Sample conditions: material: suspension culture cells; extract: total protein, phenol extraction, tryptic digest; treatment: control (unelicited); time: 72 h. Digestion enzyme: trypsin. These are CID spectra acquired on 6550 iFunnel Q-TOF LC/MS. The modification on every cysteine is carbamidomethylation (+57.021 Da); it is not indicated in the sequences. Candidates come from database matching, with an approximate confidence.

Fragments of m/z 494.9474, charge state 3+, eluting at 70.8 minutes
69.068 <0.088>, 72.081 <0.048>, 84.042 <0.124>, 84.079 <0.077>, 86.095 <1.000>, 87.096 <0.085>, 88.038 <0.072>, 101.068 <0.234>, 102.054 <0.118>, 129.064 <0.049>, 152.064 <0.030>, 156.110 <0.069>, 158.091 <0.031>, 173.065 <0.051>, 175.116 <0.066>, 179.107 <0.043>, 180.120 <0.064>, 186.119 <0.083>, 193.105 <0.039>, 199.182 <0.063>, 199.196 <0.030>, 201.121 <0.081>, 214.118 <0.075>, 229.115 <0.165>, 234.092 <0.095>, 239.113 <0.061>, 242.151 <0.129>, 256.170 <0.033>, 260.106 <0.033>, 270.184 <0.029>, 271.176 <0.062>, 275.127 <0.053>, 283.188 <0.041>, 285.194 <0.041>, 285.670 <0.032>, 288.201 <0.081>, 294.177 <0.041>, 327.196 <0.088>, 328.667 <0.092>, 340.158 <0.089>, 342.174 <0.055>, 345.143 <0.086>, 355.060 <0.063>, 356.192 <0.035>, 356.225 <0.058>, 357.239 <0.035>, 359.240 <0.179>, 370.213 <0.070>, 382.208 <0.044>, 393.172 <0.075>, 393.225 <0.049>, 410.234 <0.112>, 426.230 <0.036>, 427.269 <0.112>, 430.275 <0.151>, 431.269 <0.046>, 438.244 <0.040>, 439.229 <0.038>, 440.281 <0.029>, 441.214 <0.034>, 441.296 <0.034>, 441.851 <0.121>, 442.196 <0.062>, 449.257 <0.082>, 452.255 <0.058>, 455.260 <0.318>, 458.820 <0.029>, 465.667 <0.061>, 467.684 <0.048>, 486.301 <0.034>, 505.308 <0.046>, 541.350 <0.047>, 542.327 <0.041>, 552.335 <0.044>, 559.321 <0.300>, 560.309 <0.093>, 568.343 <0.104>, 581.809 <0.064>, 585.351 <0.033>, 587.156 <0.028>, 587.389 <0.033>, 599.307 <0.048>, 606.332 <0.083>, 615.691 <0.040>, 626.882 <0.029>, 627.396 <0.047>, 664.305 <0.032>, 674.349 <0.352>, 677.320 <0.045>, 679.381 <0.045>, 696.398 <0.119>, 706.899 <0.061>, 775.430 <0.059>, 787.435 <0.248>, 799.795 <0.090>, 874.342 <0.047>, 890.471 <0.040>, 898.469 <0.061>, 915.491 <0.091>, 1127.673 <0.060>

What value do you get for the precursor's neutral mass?
Mass (neutral) 1481.820 Da, computed as (m/z − 1.00728) × 3.

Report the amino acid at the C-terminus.
It is arginine (R).

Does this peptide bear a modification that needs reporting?
No reportable modification.

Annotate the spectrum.
imm V at 72.081, imm L/I at 86.095, imm D at 88.038, imm E at 102.054, b2 at 129.064, y1-NH3 at 158.091, y1 at 175.116, y3²⁺ at 180.120, int. NV at 214.118, b3 at 242.151, y2-NH3 at 271.176, y2 at 288.201, y6-H2O²⁺ at 328.667, b4 at 356.192, y3 at 359.240, a5 at 427.269, y4 at 430.275, b5 at 455.260, y5 at 559.321, b6 at 568.343, y6 at 674.349, b7-NH3 at 679.381, b7 at 696.398, y7 at 787.435, y8-NH3 at 898.469, y8 at 915.491

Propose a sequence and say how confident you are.
AGINVIQIDEAALR, probability 0.99

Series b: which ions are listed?
b2, b3, b4, b5, b6 and b7.

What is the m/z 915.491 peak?
The signal at m/z 915.491 is annotated y8: the last 8 residues (QIDEAALR), charge 1+.

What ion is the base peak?
mz=86.095; ion=imm L/I; description=the immonium ion of leucine or isoleucine